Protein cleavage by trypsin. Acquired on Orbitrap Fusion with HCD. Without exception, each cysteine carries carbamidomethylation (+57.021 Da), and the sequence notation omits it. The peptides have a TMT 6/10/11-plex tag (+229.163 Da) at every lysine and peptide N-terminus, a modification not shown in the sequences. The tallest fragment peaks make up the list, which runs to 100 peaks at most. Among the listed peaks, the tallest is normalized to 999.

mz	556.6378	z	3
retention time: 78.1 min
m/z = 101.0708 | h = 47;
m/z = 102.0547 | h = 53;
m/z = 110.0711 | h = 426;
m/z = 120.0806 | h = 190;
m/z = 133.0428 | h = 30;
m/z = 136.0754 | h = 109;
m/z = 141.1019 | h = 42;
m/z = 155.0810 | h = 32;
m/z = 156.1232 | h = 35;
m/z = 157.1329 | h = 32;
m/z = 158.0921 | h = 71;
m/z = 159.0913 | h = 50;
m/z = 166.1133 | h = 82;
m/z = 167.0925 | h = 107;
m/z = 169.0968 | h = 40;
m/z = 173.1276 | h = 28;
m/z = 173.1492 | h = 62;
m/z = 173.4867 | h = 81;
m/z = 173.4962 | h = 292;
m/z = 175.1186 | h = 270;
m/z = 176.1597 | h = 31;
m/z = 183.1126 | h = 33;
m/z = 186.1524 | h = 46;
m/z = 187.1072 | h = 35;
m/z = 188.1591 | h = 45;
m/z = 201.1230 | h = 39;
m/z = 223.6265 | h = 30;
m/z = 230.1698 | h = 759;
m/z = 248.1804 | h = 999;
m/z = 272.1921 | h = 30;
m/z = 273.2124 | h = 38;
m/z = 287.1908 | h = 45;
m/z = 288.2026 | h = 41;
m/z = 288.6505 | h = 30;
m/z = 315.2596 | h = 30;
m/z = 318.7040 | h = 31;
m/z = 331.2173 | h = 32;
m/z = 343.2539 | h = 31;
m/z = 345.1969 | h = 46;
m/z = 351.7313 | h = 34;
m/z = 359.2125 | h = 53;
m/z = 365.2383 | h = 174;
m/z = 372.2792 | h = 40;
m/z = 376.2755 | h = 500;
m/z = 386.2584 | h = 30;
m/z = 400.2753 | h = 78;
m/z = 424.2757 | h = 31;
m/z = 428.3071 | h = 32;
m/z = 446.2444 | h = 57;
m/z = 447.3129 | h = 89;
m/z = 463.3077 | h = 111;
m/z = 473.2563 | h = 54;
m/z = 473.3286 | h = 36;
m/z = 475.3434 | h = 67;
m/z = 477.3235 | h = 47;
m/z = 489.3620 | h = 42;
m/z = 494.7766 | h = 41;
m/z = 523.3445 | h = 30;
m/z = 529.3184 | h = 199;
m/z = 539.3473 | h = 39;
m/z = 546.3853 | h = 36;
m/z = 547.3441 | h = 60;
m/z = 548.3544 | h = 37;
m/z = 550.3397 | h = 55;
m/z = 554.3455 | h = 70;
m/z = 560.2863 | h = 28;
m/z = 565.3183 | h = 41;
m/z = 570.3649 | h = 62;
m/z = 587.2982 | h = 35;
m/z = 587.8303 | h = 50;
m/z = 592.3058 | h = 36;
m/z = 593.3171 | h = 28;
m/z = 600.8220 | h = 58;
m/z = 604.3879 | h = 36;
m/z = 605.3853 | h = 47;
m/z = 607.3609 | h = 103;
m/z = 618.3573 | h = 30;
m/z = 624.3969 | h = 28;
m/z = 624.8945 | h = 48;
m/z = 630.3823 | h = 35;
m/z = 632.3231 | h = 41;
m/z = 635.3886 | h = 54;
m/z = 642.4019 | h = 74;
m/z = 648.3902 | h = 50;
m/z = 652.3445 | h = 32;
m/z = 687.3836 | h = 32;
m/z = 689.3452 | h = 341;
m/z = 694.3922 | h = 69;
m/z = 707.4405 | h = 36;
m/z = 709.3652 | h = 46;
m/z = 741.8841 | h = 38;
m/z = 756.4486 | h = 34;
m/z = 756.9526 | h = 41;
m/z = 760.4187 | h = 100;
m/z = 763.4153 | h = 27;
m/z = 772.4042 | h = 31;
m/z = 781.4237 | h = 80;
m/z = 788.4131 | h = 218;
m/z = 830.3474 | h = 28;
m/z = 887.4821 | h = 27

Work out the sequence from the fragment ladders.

Charge 3+ and m/z 556.6378 put the neutral mass of the precursor at 1666.892 Da.

y ladder, read from the C-terminal end, beginning with water plus a proton (19.018):
y1 376.2755: +357.2577 = K(+229.16)
y2 463.3077: +87.0322 = S
y3 550.3397: +87.0320 = S
y4 607.3609: +57.0212 = G
y5 694.3922: +87.0313 = S
y6 781.4237: +87.0315 = S
From the final y ion to the full peptide (MH+): 886.48 = an open gap

b series read N-terminus first; origin at a proton (1.007):
b1 345.1969: +344.1896 = D with the terminal +229.16
b2 446.2444: +101.0475 = T
b3 632.3231: +186.0787 = W
b4 689.3452: +57.0221 = G
b5 788.4131: +99.0679 = V
b6 887.4821: +99.0690 = V

The matching sequence is DTWGVVSSGSSK, which has a calculated mass of 1666.893 Da.

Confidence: very strong
Peak labels:
159.0913,Imm-W
230.1698,cleaved tag
345.1969,b1
376.2755,y1
446.2444,b2
463.3077,y2
550.3397,y3
607.3609,y4
632.3231,b3
689.3452,b4
694.3922,y5
760.4187,a5
763.4153,y6-H2O
781.4237,y6
788.4131,b5
887.4821,b6